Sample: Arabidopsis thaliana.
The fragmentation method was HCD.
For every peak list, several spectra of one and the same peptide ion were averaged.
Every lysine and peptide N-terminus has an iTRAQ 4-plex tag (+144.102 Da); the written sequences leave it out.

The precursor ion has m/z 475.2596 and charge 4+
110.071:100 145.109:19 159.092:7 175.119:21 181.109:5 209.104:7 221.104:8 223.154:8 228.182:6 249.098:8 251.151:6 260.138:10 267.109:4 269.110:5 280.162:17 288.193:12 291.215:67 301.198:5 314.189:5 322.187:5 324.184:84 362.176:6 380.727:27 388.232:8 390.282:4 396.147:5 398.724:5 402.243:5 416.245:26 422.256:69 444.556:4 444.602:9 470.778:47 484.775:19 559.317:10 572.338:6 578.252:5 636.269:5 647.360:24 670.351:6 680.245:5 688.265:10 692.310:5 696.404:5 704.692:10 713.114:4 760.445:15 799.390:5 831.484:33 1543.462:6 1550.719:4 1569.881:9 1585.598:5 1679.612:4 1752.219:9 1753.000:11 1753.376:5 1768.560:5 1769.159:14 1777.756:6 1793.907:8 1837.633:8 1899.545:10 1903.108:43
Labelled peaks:
y1	291.215
y2	422.256
y3	559.317
y3++	280.162
b1	260.138
b3	647.360
b3++	324.184
b4	760.445
b4++	380.727
b5	831.484
b5++	416.245
b6++	484.775
y4-H2O	670.351
y5-H2O	799.390
int(AH-CO)	181.109
int(AH)	209.104
int(HI-CO)	223.154
int(EH-H2O)	249.098
int(HI)	251.151
int(EH)	267.109
int(HM)	269.110
int(LAH)	322.187
int(KD)	388.232
int(EEH)	396.147
immonium H	110.071
intact tag	145.109
Leading candidate: DKDLAHIEEHMK
Probability correct: 99%
Alternatives: n/a
Chemical formula: C74[13C]9H136N21[15N]3O24S; Theoretical neutral mass: 1897.0093 Da; Explained intensity: 63%; Source protein: Aminomethyltransferase, mitochondrial (GDCST, O65396); Residues: 153-164; Stretches of unproven order: K2-D3, I7-E9